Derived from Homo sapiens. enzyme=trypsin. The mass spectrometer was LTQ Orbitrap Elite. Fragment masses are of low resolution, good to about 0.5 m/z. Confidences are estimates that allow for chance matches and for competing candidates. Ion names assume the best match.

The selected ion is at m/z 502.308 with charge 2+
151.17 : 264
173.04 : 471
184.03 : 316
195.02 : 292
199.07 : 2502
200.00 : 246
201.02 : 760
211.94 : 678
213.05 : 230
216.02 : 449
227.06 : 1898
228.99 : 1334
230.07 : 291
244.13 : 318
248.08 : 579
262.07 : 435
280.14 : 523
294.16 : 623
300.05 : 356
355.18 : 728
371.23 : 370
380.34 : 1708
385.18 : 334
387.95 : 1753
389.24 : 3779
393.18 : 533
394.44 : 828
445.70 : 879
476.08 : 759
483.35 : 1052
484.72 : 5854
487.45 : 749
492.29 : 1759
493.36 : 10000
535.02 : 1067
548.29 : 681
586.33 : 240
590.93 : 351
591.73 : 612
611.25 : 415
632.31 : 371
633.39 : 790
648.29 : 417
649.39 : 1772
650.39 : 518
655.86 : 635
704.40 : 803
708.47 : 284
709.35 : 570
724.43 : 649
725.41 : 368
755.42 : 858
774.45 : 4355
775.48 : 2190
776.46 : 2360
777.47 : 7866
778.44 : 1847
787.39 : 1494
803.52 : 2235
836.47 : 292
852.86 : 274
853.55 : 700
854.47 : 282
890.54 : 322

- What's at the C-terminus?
  The residue is lysine (K).

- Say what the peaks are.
  151.17 (y1 +K[Label:2H(4)]), 280.14 (y2 +E), 393.18 (y3 +L), 649.39 (y5 +QQ), 777.47 (y6 +Q), 389.24 (y6^2), 890.54 (y7 +I), 445.70 (y7^2), 227.06 (b2 +LI), 355.18 (b3 +Q), 483.35 (b4 +Q), 611.25 (b5 +Q), 724.43 (b6 +L), 853.55 (b7 +E), 632.31 (y5-17), 380.34 (y6-18^2), 836.47 (b7-17), 199.07 (a2), 493.36 (prec-18^2), 650.39 (y5+i), 725.41 (b6+i), 778.44 (y6+i), 854.47 (b7+i)

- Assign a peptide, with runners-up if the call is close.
  1. LIQQQLEK[Label:2H(4)] (firm)

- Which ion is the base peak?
  m/z 493.36 = prec-18^2; the whole peptide after loss of water.

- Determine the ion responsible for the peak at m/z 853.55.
  m/z 853.55 is due to b7, that is, the first 7 residues (LIQQQLE), charge 1+.